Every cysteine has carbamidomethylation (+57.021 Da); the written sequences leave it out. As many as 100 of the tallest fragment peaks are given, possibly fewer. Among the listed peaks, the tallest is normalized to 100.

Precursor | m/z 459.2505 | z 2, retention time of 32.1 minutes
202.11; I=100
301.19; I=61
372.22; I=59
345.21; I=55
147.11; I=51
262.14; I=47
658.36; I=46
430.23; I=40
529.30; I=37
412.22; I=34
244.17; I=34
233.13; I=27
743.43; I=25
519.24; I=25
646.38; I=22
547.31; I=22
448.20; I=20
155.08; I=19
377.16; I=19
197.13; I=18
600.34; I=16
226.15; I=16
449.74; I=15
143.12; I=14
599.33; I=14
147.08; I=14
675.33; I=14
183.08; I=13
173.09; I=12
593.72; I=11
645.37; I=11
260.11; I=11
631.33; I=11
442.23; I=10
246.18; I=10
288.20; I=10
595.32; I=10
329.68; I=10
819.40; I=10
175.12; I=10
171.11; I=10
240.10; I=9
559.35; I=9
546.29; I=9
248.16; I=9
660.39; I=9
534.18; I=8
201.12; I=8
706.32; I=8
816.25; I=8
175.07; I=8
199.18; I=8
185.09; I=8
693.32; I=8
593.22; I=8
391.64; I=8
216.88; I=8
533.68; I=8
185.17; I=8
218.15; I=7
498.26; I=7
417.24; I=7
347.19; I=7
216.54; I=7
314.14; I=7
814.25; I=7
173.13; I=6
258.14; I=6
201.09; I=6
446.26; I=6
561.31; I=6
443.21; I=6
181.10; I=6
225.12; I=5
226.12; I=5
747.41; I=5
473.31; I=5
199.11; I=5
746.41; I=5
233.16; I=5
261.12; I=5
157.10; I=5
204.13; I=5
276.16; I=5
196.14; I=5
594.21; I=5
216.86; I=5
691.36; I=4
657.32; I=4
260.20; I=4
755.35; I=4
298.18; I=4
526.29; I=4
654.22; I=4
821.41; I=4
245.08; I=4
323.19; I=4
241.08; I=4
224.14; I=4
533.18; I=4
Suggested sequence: SSPSLAEVK
Confidence in the match: fairly high
Matched intensity: 15%
Source protein: Protein deacetylase HDAC6 (HDAC6, A0A3Q1MFK1)
Residues: 133-141
Precursor neutral mass: 916.486 Da
Matched peaks:
- a2, 147.08
- y1, 147.11
- b2, 175.07
- y2, 246.18
- y7^2+, 372.22
- y4, 446.26
- y5, 559.35
- y6, 646.38
- y7, 743.43

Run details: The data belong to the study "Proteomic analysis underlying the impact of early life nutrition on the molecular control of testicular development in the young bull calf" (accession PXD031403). Species sampled: Bos taurus. Sample conditions: material: testes parenchyma. The peptides come from proteins digested with trypsin. The instrument was Q Exactive, and the fragmentation method was HCD.